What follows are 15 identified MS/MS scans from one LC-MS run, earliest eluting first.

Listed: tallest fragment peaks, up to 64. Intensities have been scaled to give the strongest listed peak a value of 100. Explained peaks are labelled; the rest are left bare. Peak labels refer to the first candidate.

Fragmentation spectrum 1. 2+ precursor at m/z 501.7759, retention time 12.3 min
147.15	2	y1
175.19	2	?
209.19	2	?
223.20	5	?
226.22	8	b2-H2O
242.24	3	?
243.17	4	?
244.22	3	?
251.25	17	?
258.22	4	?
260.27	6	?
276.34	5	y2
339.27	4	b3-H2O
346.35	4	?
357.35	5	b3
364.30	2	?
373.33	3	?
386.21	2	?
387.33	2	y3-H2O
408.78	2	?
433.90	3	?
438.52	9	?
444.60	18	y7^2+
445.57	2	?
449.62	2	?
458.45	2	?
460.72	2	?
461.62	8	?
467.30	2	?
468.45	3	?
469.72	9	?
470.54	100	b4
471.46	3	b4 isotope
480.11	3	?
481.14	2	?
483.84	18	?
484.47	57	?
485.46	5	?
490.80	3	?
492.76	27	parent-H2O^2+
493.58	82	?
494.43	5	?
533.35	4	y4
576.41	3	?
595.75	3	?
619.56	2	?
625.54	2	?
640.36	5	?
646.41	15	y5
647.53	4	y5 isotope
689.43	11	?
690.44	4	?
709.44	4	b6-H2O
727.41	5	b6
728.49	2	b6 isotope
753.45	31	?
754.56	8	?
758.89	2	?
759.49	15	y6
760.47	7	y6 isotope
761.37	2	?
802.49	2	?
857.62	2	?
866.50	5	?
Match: DKLIQEEK
P(correct): 98%
Precursor error: -2.1 ppm
Explained intensity: 39%
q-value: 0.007
Precursor neutral mass: 1001.537 Da
Stretches of unproven order: Q5-E6

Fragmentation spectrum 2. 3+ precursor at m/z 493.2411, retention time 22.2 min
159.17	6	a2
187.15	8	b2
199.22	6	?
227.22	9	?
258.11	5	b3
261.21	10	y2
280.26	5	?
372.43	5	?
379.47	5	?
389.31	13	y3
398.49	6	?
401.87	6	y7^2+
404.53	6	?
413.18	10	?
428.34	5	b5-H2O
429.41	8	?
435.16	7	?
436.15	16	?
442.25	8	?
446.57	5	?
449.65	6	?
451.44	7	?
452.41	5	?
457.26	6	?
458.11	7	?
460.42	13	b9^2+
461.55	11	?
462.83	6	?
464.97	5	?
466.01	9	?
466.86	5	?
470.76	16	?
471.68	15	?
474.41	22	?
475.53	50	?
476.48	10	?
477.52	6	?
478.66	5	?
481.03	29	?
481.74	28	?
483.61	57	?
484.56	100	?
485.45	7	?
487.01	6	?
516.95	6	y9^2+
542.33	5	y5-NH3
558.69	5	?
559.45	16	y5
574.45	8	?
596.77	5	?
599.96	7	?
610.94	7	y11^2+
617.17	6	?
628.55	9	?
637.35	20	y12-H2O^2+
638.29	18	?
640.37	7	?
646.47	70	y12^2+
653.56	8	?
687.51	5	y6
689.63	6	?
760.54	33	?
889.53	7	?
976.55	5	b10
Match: SVASTTEDQGLQNK
P(correct): 99%
Precursor error: -2.8 ppm
Explained intensity: 24%
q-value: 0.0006
Precursor neutral mass: 1476.701 Da
Stretches of unproven order: S1-V2, S4-T5, T6-E7, N13-K14

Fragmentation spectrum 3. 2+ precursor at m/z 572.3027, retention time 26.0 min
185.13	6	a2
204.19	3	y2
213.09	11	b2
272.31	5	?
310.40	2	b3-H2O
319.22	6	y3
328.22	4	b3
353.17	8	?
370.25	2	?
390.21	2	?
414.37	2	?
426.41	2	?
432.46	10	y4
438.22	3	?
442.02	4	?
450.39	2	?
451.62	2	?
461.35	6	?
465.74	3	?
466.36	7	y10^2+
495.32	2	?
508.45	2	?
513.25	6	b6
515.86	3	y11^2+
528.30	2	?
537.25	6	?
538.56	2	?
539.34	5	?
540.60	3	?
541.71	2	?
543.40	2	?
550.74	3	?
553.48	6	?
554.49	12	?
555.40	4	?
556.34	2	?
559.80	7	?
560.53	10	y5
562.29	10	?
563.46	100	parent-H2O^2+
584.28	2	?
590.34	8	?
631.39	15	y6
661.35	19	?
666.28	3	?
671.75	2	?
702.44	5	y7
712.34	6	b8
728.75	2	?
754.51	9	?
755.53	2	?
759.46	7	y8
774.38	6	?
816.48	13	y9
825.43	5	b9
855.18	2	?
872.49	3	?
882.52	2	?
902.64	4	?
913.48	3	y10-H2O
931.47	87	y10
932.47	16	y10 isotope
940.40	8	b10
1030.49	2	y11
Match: IVDGGAAQIDGK
P(correct): 99%
Precursor error: -2.0 ppm
Explained intensity: 66%
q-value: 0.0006
Protein: Protein lap4 (CGI_10025025, K1QIL3)
Residues: 931-942
Protein's organism: Magallana gigas
Precursor neutral mass: 1142.591 Da
Stretches of unproven order: G11-K12

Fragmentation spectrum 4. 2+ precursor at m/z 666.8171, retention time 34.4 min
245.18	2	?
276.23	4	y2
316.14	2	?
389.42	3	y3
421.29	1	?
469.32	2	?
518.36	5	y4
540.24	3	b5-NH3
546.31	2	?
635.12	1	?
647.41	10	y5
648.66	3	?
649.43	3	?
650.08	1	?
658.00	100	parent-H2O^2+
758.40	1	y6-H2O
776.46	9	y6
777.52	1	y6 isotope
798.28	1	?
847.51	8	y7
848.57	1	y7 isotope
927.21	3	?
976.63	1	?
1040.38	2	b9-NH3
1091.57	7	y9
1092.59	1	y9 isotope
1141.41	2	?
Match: QIDEAEEEITR
P(correct): 99%
Precursor error: -0.6 ppm
Explained intensity: 87%
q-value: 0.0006
Precursor neutral mass: 1331.620 Da
Stretches of unproven order: Q1-I2, D3-E4, T10-R11

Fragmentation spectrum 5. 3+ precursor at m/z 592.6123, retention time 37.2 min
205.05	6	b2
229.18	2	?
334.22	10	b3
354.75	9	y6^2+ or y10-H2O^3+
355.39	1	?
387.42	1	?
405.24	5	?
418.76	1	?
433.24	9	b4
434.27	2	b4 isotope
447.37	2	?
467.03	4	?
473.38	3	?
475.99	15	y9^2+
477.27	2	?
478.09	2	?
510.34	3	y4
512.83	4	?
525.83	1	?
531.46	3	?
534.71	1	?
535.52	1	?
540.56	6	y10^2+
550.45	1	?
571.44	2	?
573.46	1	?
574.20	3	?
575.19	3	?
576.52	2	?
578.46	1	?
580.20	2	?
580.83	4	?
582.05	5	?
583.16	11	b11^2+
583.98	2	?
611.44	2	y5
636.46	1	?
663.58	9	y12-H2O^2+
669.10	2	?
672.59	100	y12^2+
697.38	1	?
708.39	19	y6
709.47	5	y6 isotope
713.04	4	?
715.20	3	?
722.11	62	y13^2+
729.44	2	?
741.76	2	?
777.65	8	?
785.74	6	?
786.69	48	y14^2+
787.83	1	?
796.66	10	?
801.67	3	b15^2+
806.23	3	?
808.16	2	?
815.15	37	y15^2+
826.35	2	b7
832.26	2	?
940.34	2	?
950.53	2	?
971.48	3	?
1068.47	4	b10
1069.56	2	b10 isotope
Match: FGEVYTEGGKPTGYDR
P(correct): 99%
Precursor error: -0.7 ppm
Explained intensity: 76%
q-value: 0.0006
Precursor neutral mass: 1774.815 Da
Stretches of unproven order: Y5-T6, G8-K10, G13-D15

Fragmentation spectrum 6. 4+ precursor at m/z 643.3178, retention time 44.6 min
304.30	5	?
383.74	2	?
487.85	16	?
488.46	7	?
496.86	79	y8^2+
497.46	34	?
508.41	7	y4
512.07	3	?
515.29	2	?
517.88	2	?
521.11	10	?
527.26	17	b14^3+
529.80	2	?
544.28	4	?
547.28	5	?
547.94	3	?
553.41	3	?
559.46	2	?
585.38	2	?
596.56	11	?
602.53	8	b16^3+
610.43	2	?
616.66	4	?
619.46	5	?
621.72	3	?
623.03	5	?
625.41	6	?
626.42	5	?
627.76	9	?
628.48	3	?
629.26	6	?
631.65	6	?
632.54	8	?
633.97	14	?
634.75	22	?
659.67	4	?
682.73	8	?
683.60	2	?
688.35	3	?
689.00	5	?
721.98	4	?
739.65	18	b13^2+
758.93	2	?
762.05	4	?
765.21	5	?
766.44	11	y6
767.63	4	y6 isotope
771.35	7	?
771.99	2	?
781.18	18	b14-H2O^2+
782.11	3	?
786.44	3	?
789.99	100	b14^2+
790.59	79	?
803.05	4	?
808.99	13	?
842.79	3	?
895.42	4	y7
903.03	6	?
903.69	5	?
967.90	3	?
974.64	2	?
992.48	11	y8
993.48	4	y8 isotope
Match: FGKEDTSQTKLELTPEEETM[+15.9949]IK
P(correct): 99%
Precursor error: -1.9 ppm
Explained intensity: 43%
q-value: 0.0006
Precursor neutral mass: 2569.242 Da
Stretches of unproven order: F1-L13, T19-K22

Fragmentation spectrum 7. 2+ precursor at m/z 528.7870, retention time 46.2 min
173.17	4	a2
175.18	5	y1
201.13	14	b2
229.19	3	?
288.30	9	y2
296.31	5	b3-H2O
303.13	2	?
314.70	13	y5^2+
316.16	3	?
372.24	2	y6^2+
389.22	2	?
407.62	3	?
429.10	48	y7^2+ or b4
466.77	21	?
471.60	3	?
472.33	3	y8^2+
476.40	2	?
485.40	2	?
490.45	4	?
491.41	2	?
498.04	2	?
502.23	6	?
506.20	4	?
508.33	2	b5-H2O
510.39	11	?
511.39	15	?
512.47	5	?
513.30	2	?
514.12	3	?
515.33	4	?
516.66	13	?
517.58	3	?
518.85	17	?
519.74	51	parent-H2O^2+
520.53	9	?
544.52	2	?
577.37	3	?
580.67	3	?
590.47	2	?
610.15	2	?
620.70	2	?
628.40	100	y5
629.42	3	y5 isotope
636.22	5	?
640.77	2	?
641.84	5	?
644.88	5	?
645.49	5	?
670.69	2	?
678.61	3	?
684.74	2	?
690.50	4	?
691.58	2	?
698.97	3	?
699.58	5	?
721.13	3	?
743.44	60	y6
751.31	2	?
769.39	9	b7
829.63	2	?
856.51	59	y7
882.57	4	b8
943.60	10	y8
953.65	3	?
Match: LSLDPNEIR
P(correct): 99%
Precursor error: -1.6 ppm
Explained intensity: 66%
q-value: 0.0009
Protein: Aminopeptidase N (A0A8W8MFB7)
Residues: 887-895
Protein's organism: Magallana gigas
Precursor neutral mass: 1055.559 Da
Stretches of unproven order: P5-E7

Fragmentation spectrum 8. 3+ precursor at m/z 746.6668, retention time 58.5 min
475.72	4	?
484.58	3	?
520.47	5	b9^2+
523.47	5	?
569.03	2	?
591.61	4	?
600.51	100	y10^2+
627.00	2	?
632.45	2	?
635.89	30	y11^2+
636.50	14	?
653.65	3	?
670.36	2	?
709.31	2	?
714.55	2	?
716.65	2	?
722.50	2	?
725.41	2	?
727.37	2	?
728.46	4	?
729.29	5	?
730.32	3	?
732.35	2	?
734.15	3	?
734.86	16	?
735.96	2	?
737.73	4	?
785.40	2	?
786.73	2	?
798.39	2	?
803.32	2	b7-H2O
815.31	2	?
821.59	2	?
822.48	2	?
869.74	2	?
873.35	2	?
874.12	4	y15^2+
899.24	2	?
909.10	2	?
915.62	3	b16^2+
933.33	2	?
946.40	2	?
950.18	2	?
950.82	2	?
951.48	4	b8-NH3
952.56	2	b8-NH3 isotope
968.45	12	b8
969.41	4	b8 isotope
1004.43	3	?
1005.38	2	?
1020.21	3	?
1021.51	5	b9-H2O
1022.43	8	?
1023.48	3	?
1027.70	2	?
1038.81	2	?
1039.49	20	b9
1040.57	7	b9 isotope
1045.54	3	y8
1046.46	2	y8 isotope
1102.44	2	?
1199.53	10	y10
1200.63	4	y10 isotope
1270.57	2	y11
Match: QSLYNQSFAPGPYDNFSM[+15.9949]R
P(correct): 99%
Precursor error: -2.8 ppm
Explained intensity: 61%
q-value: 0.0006
Precursor neutral mass: 2236.979 Da
Stretches of unproven order: Q1-Y4, N5-F8, P10-G11, P12-F16, S17-R19

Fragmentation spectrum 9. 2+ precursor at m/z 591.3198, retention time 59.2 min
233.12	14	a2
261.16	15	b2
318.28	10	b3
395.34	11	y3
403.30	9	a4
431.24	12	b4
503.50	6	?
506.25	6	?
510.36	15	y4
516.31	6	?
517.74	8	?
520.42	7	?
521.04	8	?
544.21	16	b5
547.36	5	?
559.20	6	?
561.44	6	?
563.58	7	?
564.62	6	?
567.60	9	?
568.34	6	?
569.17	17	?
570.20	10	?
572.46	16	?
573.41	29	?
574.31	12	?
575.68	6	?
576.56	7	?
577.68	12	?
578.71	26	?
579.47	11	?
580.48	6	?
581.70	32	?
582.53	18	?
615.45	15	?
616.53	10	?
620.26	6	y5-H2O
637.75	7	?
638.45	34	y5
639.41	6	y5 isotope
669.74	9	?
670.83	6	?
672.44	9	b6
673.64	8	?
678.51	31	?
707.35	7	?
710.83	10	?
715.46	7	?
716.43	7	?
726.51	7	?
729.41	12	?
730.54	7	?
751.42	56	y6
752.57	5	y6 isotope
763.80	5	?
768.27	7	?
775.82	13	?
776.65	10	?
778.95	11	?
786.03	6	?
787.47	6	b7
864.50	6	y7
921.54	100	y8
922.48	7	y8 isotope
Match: FIGLLQDGYR
P(correct): 99%
Precursor error: +0.8 ppm
Explained intensity: 41%
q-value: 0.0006
Precursor neutral mass: 1180.625 Da
Stretches of unproven order: F1-I2, G8-R10

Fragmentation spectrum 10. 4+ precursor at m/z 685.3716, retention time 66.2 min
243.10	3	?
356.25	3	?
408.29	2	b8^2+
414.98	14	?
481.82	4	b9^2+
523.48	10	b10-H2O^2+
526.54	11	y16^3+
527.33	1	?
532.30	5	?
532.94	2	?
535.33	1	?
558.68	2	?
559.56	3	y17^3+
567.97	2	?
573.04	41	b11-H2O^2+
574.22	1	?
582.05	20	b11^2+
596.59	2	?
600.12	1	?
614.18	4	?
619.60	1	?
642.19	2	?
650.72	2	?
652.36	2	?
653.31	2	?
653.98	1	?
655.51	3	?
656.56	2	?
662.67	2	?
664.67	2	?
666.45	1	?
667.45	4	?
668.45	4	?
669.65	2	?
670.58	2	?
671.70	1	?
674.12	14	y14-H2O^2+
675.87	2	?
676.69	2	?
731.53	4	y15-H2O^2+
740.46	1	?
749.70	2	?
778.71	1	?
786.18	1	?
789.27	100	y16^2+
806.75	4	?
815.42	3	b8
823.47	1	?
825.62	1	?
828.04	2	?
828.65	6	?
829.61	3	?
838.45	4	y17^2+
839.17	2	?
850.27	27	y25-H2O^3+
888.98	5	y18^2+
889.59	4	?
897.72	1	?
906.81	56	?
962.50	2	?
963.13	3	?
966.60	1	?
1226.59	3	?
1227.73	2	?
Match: DGHHIVGVFTVPDVNGKPDPLALAAAK
P(correct): 90%
Precursor error: +0.8 ppm
Explained intensity: 58%
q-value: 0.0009
Precursor neutral mass: 2737.457 Da
Stretches of unproven order: D1-V8, P12-K27

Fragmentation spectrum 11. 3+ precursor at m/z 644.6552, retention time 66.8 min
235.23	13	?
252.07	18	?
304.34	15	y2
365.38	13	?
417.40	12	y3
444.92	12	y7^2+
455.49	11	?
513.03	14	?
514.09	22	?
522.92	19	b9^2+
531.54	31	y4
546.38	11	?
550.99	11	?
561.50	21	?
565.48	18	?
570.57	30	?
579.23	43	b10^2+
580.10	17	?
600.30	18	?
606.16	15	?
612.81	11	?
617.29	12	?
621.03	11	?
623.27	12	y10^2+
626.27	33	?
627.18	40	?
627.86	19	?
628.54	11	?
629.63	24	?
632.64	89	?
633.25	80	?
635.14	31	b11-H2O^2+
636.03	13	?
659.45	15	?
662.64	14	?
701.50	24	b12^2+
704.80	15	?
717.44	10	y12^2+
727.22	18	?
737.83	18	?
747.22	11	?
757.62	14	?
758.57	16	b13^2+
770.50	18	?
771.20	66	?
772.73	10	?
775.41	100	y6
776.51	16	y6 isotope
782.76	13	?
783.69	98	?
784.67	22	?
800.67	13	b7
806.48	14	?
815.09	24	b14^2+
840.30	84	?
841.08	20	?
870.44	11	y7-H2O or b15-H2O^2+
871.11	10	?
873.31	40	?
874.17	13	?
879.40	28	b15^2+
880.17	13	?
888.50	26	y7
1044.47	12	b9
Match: QKLESTLDELEDNLER
P(correct): 99%
Precursor error: -2.4 ppm
Explained intensity: 29%
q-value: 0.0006
Protein: Myosin heavy chain, striated muscle (CGI_10025109, K1QRU8)
Residues: 1100-1115
Protein's organism: Magallana gigas
Precursor neutral mass: 1930.944 Da
Stretches of unproven order: Q1-E4, S5-T6, D8-E9, E11-D12

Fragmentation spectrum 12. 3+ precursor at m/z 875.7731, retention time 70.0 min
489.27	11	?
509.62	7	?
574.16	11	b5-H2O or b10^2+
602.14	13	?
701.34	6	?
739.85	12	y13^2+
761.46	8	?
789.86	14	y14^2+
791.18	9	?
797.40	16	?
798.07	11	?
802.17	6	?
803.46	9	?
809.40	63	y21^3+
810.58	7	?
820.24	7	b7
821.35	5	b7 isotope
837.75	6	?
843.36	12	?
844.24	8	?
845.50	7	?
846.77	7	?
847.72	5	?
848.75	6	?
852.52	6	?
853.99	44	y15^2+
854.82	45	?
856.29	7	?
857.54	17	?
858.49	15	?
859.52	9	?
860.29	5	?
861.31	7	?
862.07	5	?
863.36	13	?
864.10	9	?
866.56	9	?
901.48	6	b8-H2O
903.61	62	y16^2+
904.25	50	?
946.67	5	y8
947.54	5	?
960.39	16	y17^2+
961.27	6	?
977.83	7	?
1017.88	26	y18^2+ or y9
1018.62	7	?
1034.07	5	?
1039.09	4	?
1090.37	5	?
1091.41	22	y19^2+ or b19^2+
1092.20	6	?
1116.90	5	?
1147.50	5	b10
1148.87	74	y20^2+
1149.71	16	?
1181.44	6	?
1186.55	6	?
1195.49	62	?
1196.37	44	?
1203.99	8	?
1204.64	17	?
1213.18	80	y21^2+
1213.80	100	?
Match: SIEDM[+15.9949]DIVEVNEAFAPQYLAVKK
P(correct): 90%
Precursor error: -2.6 ppm
Explained intensity: 41%
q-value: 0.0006
Precursor neutral mass: 2624.297 Da
Stretches of unproven order: S1-I2, D4-D6, N11-A15, P16-K23

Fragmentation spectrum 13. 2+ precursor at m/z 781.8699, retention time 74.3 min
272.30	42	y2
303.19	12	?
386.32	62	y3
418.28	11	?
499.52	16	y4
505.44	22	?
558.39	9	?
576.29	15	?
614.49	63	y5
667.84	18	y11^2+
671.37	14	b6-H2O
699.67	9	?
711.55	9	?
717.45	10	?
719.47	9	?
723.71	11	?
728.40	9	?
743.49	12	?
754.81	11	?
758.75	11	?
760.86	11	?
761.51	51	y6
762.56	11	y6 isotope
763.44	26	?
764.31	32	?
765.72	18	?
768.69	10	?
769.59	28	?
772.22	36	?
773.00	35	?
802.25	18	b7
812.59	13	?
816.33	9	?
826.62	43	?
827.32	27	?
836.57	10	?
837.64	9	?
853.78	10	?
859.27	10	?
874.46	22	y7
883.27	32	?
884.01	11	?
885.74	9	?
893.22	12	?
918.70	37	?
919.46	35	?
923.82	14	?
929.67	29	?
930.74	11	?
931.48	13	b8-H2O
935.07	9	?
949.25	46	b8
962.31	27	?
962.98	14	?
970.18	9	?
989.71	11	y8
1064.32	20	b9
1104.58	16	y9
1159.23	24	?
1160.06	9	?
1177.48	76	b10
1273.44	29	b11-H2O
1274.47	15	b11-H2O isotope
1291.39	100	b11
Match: DLTEDDLFDLNPR
P(correct): 99%
Precursor error: -0.5 ppm
Explained intensity: 46%
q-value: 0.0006
Precursor neutral mass: 1561.725 Da
Stretches of unproven order: D1-L2, T3-E4, P12-R13

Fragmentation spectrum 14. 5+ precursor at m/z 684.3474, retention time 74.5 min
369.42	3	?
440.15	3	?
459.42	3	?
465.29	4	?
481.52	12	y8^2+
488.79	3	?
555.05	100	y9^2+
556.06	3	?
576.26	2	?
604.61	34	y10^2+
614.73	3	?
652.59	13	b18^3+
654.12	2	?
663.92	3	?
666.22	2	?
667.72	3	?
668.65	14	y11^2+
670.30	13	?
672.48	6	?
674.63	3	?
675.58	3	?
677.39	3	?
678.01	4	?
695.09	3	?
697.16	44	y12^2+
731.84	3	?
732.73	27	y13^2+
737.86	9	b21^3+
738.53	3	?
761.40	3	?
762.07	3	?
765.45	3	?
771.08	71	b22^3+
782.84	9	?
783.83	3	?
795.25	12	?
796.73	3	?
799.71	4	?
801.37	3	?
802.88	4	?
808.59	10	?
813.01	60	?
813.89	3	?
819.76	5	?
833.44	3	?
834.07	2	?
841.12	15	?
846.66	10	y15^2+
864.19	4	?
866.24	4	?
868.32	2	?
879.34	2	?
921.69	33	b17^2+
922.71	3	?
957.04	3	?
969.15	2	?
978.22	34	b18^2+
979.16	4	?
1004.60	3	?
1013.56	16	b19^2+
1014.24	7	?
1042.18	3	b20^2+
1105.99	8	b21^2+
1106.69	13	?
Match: GLASTLGEKEDHIM[+15.9949]VEDLAGQVFGPLEFSRR
P(correct): 90%
Precursor error: -0.8 ppm
Explained intensity: 61%
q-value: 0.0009
Precursor neutral mass: 3416.701 Da
Stretches of unproven order: G1-E16, G24-R31

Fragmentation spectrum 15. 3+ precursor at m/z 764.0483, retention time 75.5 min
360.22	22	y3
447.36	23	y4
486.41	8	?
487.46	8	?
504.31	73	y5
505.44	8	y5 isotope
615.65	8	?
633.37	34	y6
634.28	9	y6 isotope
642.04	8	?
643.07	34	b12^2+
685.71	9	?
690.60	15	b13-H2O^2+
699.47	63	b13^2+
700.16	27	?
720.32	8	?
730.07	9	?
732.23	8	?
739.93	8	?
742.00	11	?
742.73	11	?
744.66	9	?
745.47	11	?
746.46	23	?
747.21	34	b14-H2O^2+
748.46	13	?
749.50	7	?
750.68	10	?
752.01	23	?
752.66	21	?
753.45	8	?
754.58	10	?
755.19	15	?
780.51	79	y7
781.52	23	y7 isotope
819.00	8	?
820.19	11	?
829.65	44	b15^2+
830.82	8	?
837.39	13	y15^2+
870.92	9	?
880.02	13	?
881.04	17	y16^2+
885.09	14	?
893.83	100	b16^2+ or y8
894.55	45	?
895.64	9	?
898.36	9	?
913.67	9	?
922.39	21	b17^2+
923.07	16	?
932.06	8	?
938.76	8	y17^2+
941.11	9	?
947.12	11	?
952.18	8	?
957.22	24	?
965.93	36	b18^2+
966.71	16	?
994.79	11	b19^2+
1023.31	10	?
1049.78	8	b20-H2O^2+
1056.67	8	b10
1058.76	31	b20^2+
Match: IGEDDSRPSVIDIIFEGSGQR
P(correct): 99%
Precursor error: -0.3 ppm
Explained intensity: 59%
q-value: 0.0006
Precursor neutral mass: 2289.123 Da
Stretches of unproven order: I1-D4, R7-V10, I11-D12

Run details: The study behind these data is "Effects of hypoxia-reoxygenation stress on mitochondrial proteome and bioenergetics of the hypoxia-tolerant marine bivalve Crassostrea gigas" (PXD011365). Sample: Magallana gigas. Recorded for this sample: material: gill mitochondria. Digested with trypsin. The fragments were produced by CID. Fragment tolerance: 0.5 m/z.